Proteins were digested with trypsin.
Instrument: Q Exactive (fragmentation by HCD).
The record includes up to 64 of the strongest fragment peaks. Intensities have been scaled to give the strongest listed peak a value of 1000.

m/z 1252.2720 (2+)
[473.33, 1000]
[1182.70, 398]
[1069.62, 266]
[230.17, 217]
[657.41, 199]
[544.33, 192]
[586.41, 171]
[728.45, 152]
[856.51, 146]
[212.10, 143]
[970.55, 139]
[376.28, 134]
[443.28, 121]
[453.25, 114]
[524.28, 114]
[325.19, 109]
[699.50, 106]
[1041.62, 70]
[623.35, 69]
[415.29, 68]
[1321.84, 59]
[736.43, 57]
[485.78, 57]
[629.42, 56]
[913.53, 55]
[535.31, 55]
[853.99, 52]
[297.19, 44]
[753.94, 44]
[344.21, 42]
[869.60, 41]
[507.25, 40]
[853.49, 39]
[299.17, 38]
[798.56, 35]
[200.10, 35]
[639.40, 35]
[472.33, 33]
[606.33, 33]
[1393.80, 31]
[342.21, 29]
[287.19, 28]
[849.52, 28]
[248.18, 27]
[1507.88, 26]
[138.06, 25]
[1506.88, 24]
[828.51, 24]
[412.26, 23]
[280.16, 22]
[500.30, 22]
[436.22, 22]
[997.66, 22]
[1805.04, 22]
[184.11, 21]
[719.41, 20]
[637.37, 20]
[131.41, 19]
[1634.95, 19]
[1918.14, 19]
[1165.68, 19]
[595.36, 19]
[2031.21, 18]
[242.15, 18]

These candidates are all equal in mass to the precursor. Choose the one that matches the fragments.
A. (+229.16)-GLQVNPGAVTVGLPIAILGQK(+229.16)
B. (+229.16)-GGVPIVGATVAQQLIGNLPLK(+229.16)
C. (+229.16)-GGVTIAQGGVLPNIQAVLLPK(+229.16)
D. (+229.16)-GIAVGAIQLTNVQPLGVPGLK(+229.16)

Select C ((+229.16)-GGVTIAQGGVLPNIQAVLLPK(+229.16)). Per candidate, the matched b and y ions number 2 for A, 8 for B, 25 for C and 2 for D.

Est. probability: 99%
Assignments: 376.28: y1; 473.33: y2; 586.41: y3; 699.50: y4; 798.56: y5; 869.60: y6; 997.66: y7; 1321.84: y10; 287.19: b1; 344.21: b2; 443.28: b3; 544.33: b4; 657.41: b5; 728.45: b6; 856.51: b7; 913.53: b8; 970.55: b9; 1069.62: b10; 1182.70: b11; 1393.80: b13; 1506.88: b14; 1634.95: b15; 1805.04: b17; 1918.14: b18; 2031.21: b19; 639.40: b5-H2O; 1165.68: b11-NH3; 415.29: a3; 629.42: a5; 828.51: a7; 1041.62: a10; 184.11: internal PN-CO; 200.10: internal AQ; 212.10: internal PN; 242.15: internal IQ; 299.17: internal QAV; 325.19: internal LPN; 412.26: internal IQAV; 453.25: internal PNIQ; 524.28: internal PNIQA; 623.35: internal PNIQAV; 230.17: whole tag; 1507.88: b14 M+1